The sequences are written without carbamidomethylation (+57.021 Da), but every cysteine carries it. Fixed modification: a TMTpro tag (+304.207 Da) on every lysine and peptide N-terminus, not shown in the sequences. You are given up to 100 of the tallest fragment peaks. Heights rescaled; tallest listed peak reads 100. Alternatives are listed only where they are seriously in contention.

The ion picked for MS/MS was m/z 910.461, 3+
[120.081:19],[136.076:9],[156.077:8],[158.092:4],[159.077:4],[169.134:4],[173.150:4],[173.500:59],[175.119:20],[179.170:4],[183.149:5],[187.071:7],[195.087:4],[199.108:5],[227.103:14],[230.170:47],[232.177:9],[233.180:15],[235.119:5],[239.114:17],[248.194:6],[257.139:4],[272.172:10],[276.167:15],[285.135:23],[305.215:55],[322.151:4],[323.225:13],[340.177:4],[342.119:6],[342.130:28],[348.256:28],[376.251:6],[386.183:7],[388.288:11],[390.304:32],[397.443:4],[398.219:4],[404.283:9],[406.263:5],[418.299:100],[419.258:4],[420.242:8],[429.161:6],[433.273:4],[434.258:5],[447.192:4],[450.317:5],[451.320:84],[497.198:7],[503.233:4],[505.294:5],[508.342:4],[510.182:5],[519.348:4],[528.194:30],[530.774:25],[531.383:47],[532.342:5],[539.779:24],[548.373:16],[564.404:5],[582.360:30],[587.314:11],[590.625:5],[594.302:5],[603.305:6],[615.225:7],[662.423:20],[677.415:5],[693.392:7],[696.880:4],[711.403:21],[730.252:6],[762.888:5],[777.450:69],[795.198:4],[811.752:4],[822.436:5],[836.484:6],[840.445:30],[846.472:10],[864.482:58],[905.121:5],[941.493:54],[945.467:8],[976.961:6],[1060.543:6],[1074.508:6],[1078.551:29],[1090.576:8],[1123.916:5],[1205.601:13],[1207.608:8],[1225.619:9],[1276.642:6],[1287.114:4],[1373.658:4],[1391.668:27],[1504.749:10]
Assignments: 451.32 y1 +K, 582.36 y2 +M, 711.40 y3 +E, 840.45 y4 +E, 941.49 y5 +T, 1078.55 y6 +H, 539.78 y6++, 1225.62 y7 +F, 762.89 y10++ +ADI, 976.96 y14++, 418.30 b1 +I, 531.38 b2 +L, 662.42 b3 +M, 777.45 b4 +D, 864.48 b5 +S, 1090.58 b7 +PE, 1205.60 b8 +D, 1276.64 b9 +A, 1391.67 b10 +D, 1504.75 b11 +I, 945.47 b14++ +FHT, 1074.51 b16++ +EE, 693.39 y3-H2O, 822.44 y4-H2O, 1060.54 y6-H2O, 530.77 y6-H2O++, 1207.61 y7-H2O, 846.47 b5-H2O, 1373.66 b10-H2O, 390.30 a1, 836.48 a5, 159.08 DA-CO internal, 187.07 DA internal, 199.11 PE-CO internal, 227.10 PE internal, 239.11 HT internal, 257.14 FH-CO internal, 285.14 FH internal, 342.13 PED internal, 386.18 FHT internal, 398.22 IFH internal, 429.16 DSPE internal, 447.19 LMDS internal, 497.20 HTEE internal, 528.19 PEDAD internal, 120.08 immonium F, 305.22 tag ion
Top hit: ILMDSPEDADIFHTEEMK
How sure: 99%
Chemical formula: C107[13C]14H191N23[15N]4O39S2
Monoisotopic mass: 2728.3585 Da
Matched intensity: 68%
Protein: 5'-AMP-activated protein kinase subunit beta-1 (Prkab1, P80386)

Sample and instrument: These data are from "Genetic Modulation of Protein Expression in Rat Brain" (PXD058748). Sample: Rattus norvegicus. Experimental condition: material: whole brain. Proteins were subjected to digestion with trypsin. For these measurements the instrument was Orbitrap Fusion and fragmentation was done by HCD.